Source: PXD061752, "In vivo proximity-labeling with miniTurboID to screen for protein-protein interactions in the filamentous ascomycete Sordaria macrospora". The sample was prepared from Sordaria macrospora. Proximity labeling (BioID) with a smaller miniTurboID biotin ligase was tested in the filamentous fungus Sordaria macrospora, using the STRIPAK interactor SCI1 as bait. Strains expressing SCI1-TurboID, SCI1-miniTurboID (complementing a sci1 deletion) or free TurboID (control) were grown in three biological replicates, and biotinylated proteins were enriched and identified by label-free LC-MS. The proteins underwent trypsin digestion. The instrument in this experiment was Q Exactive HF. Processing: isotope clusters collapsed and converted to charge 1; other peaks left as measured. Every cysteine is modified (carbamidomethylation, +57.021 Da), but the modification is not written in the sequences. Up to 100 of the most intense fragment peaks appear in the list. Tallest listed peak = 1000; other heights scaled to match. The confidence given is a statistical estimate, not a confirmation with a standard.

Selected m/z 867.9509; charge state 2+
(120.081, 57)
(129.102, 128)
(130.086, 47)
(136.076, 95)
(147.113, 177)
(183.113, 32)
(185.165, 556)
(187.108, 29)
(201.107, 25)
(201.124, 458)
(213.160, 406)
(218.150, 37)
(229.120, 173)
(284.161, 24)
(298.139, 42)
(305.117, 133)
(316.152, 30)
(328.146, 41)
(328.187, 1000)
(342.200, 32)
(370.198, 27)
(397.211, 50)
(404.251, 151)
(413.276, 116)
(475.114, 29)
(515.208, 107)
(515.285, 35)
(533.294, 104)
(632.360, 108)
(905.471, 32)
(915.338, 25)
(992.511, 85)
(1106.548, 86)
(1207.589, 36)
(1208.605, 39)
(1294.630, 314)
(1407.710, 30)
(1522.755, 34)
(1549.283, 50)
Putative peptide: VLDISTNSCIVEVSAK 99%
Modifications: only the fixed ones
Formula: C73H127N19O27S
Monoisotopic mass: 1733.8870 Da
Precursor mass error: +0.2 ppm
Intensity explained: 83%
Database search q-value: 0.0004
Protein match: ACT domain-containing protein (SMACR_02388, A0A8S8ZRP7)
Protein positions: 247-262
Measured neutral mass: 1733.887 Da
Order not fixed by the main ion series: V1-L2, C9-I10, V13-S14
Identified fragments: 129.102 y1-H2O, 130.086 y1-NH3, 147.113 y1, 185.165 a2, 187.108 internal-VS, 201.124 y2-NH3, 213.160 b2, 218.150 y2, 229.120 internal-LD, 298.139 internal-DIS-H2O, 316.152 internal-DIS, 328.187 b3, 342.200 internal-LDI, 404.251 y4, 515.285 y5-H2O, 533.294 y5, 632.360 y6, 905.471 y8, 992.511 y9, 1106.548 y10, 1207.589 y11, 1294.630 y12, 1407.710 y13, 1522.755 y14